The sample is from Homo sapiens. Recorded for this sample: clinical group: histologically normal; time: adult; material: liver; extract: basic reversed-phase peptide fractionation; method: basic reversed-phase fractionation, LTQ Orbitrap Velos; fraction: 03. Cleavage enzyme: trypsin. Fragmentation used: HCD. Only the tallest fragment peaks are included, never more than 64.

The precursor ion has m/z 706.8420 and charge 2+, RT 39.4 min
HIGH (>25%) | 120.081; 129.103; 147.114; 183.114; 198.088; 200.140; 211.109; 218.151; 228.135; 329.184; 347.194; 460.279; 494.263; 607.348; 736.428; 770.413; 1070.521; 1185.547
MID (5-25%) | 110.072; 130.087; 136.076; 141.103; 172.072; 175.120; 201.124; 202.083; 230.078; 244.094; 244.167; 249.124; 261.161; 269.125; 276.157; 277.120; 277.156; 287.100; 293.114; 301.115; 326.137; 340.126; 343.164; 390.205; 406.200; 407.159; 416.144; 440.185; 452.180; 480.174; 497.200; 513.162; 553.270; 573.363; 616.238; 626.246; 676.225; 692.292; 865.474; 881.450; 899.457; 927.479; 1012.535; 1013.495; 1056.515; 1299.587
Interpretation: LNDGNEYLFQ[Deamidated]AK [99%]
Precursor mass error: +5.3 ppm; Intensity explained: 74%; Protein match: Spectrin beta chain, non-erythrocytic 1 (SPTBN1, Q01082); Position in protein: 2279-2290; Organism: Homo sapiens; Observed mass: 1411.669 Da; Order not fixed by the main ion series: none
Fragment matches: y1 +K (147.114), y2 +A (218.151), y3 +Q[Deamidated] (347.194), y4 +F (494.263), y5 +L (607.348), y6 +Y (770.413), y7 +E (899.457), y8 +N (1013.495), y9 +G (1070.521), y10 +D (1185.547), y11 +N (1299.587), b2 +LN (228.135), b3 +D (343.164), y1-H2O (129.103), y1-NH3 (130.087), y2-NH3 (201.124), y3-H2O (329.184), y7-H2O (881.450), b2-NH3 (211.109), b3-NH3 (326.137), b5-NH3 (497.200), b6-NH3 (626.246), a2 (200.140), int(GN) (172.072), int(ND-CO) (202.083), int(ND) (230.078), int(NE) (244.094), int(FQ[Deamidated]-CO) (249.124), int(LF) (261.161), int(FQ[Deamidated]) (277.120), int(YL) (277.156), int(NDG) (287.100), int(EY) (293.114), int(GNE) (301.115), int(LFQ[Deamidated]) (390.205), int(EYL) (406.200), int(NEY) (407.159), int(DGNE) (416.144), int(EYLF) (553.270), F immonium (120.081), Y immonium (136.076)